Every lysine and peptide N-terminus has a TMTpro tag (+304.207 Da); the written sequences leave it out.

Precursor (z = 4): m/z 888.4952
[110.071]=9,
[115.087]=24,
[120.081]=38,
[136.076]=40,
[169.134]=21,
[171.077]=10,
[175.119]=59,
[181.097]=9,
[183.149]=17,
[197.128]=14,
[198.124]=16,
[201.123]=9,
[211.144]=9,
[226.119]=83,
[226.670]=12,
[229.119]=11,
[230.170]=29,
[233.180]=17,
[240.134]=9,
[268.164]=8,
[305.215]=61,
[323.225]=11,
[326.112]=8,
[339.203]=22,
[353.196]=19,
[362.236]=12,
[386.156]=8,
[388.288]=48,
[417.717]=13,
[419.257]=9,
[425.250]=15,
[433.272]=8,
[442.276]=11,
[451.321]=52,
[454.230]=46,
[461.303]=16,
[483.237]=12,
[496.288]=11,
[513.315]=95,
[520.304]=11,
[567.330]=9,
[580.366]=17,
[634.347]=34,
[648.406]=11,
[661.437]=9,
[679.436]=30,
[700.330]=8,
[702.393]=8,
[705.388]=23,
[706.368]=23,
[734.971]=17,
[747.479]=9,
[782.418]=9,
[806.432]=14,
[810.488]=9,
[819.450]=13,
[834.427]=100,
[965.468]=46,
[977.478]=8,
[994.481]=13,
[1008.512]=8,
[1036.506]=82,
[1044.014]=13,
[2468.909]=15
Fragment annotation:
y1	451.321
y2	580.366
y3	679.436
y6(2+)	661.437
y7(2+)	734.971
b1	362.236
b2	419.257
b3	520.304
b4	634.347
b5	705.388
b6	834.427
b7	965.468
b8	1036.506
a6	806.432
a8	1008.512
int(PQI)	339.203
int(PQID)	454.230
int(MVFK)	810.488
immonium F	120.081
immonium Y	136.076
cleaved tag	305.215
Ranking:
1. GGTNAEMAPQIDYTVMVFKPIVEK (confident)
Chemical formula: C142[13C]21H263N31[15N]6O45S2
Calculated mass: 3549.9397 Da
Matched intensity: 47%
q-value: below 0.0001
Measured neutral mass: 3549.952 Da
Stretches of unproven order: P9-V17, K19-I21

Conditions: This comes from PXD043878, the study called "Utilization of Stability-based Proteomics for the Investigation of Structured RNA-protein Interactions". In terms of species, the sample is from Homo sapiens. Recorded for this sample: strain: LNCaP; material: nuclear lysate. Digestion was done with trypsin. Mass spectrometer Orbitrap Exploris 480, fragmentation HCD.